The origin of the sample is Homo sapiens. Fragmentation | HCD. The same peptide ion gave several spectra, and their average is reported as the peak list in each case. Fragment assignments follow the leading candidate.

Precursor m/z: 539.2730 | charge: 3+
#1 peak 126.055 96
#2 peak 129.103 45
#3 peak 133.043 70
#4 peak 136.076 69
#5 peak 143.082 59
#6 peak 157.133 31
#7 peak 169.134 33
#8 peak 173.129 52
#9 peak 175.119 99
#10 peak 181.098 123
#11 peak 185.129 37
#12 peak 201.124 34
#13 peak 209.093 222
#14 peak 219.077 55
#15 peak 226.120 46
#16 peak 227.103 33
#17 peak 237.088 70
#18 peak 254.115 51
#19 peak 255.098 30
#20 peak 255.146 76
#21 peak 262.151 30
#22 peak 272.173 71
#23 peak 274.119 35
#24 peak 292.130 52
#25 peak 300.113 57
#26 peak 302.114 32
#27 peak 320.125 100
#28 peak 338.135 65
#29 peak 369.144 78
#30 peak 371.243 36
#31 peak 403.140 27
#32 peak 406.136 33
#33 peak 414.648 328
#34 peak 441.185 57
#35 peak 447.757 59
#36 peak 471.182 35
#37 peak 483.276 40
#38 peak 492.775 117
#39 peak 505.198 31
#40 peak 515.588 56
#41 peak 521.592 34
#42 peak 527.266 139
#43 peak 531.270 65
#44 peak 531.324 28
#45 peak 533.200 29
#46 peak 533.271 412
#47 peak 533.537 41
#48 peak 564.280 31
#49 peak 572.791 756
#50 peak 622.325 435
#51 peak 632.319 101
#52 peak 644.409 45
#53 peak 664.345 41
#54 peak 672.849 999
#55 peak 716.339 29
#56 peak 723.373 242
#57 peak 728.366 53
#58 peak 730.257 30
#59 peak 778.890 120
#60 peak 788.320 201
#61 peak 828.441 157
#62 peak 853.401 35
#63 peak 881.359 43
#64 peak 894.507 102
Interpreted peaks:
y(1)+: 175.119
y(2)+: 272.173
y(3)+: 371.243
y(4)+: 531.270
y(5)+: 632.319
y(7)+: 828.441
y(8)++: 492.775
y(9)++: 572.791
y(10)++: 622.325
y(12)++: 723.373
y(2)-NH3+: 255.146
y(9)-NH3++: 564.280
b(2)-H2O+: 254.115
b(2)-NH3+: 255.098
a(1)+: 143.082
precursor-H2O+++: 533.271
internal TV-CO: 173.129
internal TV: 201.124
Imm-C(cam): 133.043
Sequences that fit:
- [Acetyl]-QTTVC[Carbamidomethyl]RPVTC[Carbamidomethyl]VPR (secure, 99%)
Mods: acetylation on the N-terminus, carbamidomethylation on C5 and carbamidomethylation on C10 | Formula: C66H114N22O21S2 | Calculated monoisotopic mass: 1614.7970 Da | Bond coverage: 10 of 12